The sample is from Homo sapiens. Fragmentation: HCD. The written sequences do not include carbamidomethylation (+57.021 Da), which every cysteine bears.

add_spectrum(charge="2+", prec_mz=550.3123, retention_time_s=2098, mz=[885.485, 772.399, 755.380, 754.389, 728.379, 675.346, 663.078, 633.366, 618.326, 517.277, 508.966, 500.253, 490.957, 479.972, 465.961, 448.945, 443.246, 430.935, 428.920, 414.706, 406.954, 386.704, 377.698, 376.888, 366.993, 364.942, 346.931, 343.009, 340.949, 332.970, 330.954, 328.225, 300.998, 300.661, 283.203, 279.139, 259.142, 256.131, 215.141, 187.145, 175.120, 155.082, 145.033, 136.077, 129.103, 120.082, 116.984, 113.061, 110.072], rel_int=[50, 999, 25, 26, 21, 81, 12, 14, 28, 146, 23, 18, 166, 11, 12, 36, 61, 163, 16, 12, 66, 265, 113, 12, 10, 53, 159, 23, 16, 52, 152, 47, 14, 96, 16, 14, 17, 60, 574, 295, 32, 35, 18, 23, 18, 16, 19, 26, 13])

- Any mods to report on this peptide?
  The answer is no.

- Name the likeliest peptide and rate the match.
  1) TLIPGTPTGSR (confidence 0.99)

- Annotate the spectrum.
  y1 175.120, y5 517.277, y5^2 259.142, y6 618.326, y7 675.346, y8 772.399, y8^2 386.704, y9 885.485, y9^2 443.246, b2 215.141, b3 328.225, y5-NH3 500.253, y6-H2O^2 300.661, y8-H2O 754.389, y8-NH3 755.380, y8-H2O^2 377.698, a2 187.145, internal PG 155.082, internal PGT 256.131

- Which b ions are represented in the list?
  b2 and b3.

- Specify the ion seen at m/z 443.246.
  The ion observed at m/z 443.246 is y9^2. It represents the last 9 residues (IPGTPTGSR), charge 2+.

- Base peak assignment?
  The signal at m/z 772.399 is annotated y8: the last 8 residues (PGTPTGSR), charge 1+.

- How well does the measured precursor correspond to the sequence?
  By calculation the m/z is 550.3089, which means an error of +6.1 ppm.